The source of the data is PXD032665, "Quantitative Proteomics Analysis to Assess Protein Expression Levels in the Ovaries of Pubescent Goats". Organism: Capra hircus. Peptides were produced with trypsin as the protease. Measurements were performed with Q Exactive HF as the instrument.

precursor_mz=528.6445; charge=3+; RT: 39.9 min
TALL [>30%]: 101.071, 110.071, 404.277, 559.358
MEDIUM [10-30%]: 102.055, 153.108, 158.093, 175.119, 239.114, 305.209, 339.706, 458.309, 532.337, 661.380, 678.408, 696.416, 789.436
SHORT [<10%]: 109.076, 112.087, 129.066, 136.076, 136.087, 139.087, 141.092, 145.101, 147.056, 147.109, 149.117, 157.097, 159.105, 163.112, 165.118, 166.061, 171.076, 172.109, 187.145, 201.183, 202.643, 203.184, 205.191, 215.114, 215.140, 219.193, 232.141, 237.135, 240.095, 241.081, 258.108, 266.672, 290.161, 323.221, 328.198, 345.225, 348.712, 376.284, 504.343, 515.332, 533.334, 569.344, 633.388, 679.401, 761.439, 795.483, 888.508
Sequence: [iTRAQ8plex]-VQEQVHTLLGR
Conf.: near certain
Modified residues: an iTRAQ 8-plex tag on the N-terminus; Molecular formula: C62[13C]7H118N21[15N]O20; Calculated monoisotopic mass: 1582.9098 Da; Mass error: +1.2 ppm; Intensity explained: 70%; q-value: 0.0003
Assigned peaks: [(101.071, "immonium Q"), (102.055, "immonium E"), (110.071, "immonium H"), (112.087, "immonium R-NH3"), (158.093, "y1-NH3"), (175.119, "y1"), (187.145, "internal TL-CO"), (215.114, "y2-NH3"), (215.140, "internal TL"), (232.141, "y2"), (237.135, "internal VH"), (239.114, "internal HT"), (258.108, "internal QE"), (328.198, "y3-NH3"), (339.706, "y6-H2O++"), (345.225, "y3"), (348.712, "y6++"), (376.284, "a1"), (404.277, "b1"), (458.309, "y4"), (504.343, "a2"), (532.337, "b2"), (559.358, "y5"), (633.388, "a3"), (661.380, "b3"), (678.408, "y6-H2O"), (696.416, "y6"), (789.436, "b4"), (795.483, "y7"), (888.508, "b5")]